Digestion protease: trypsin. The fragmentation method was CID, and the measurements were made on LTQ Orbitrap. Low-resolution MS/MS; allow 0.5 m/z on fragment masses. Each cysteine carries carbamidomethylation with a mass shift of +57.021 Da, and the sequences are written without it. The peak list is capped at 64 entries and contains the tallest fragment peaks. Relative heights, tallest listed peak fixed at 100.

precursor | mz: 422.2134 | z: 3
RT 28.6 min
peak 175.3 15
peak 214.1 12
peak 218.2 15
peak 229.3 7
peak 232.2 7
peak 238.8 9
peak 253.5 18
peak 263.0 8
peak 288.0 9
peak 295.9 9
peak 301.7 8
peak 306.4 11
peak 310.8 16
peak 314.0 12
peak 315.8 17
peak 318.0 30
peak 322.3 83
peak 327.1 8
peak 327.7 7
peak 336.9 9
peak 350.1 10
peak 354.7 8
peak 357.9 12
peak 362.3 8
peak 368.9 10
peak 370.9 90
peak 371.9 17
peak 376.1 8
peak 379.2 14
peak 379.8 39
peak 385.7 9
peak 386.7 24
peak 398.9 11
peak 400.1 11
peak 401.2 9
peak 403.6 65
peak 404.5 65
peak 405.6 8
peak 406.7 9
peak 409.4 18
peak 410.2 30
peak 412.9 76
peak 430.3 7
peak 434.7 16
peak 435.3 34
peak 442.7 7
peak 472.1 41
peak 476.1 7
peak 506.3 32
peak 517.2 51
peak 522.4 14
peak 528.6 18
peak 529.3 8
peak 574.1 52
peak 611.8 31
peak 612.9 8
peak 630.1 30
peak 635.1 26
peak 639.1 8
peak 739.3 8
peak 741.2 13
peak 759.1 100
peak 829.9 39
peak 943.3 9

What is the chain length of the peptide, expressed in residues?
11 residues long.

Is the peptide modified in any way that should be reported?
No, none to report.

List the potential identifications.
1) VNDEATEAIFR - 0.99

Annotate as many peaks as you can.
759.1: b(7)
322.3: y(2)
472.1: b(9)++
379.8: b(7)++
435.3: y(3)
506.3: y(4)
318.0: y(5)++
630.1: b(6)
635.1: y(5)
315.8: b(6)++
175.3: y(1)
218.2: y(3)++
741.2: b(7)-H2O
214.1: b(2)
368.9: y(6)++
943.3: b(9)
406.7: b(8)-H2O++
529.3: b(5)

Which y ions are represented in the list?
y1, y2, y3, y4, y5 and y6.